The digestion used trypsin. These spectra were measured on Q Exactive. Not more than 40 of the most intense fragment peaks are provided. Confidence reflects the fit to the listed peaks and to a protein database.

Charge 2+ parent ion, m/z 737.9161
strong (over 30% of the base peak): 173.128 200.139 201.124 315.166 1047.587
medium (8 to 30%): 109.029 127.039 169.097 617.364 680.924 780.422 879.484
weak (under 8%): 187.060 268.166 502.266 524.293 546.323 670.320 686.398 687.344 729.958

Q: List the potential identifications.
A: TVNLPAVYANALTK
How sure: 0.99

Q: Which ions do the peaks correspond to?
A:
169.097  PA internal
173.128  a2
201.124  b2
268.166  PAV internal
315.166  b3
502.266  PAVYA internal
524.293  y10(2+)
546.323  y5
617.364  y6
780.422  y7
879.484  y8
1047.587  y10

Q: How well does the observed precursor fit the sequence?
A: The computed m/z is 737.9168; the error is therefore -1.0 ppm.